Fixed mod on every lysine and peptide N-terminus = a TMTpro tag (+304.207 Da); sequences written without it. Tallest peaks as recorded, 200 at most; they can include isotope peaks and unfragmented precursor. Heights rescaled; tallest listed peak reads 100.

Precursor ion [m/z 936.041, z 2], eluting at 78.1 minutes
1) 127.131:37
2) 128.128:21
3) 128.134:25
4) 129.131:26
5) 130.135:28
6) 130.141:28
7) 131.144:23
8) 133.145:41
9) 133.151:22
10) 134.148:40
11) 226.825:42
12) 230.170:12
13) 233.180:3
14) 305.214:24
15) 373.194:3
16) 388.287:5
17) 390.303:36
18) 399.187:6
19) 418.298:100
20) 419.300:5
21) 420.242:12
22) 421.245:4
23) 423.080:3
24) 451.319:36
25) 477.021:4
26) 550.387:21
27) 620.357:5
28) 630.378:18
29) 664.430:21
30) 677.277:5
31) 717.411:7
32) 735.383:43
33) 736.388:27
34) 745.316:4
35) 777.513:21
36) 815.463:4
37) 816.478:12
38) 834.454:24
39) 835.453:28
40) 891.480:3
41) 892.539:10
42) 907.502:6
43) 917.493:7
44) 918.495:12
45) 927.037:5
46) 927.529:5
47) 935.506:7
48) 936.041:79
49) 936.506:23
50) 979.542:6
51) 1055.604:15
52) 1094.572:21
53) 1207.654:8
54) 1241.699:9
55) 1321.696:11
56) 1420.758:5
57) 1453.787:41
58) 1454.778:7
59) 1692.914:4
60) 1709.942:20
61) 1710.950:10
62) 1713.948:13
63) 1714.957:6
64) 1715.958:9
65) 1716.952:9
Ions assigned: reporter ion = 127.13, reporter ion = 128.13, reporter ion = 128.13, reporter ion = 129.13, reporter ion = 130.14, reporter ion = 130.14, reporter ion = 131.14, reporter ion = 133.15, reporter ion = 133.15, reporter ion = 134.15, intact tag = 305.21, a1 = 390.30, int. PDSV = 399.19, b1 = 418.30, b1 13C = 419.30, y1 = 451.32, y2 = 550.39, b3 = 630.38, y3 = 664.43, int. PDSVYD = 677.28, b4 = 717.41, y4 = 777.51, b5 = 816.48, y5 = 892.54, prec-H2O++ = 927.04, prec++ = 936.04, b6 = 979.54, y6 = 1055.60, b7 = 1094.57, b8 = 1207.65, y8 = 1241.70, b9 = 1321.70, b10 = 1420.76, y10 = 1453.79
Match: LPDSVYDLNVK (confidence 99%)
Monoisotopic mass: 1870.0697 Da
Protein match: PtrB protein (ptrB, Q6MII2)
Species: Bdellovibrio bacteriovorus
Stretches of unproven order: P2-D3

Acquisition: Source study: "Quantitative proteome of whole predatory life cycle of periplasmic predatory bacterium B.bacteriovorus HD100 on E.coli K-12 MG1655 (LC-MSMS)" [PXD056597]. Sample species: Bdellovibrio bacteriovorus HD100. Digested with trypsin. Acquisition was done on Orbitrap Fusion Lumos.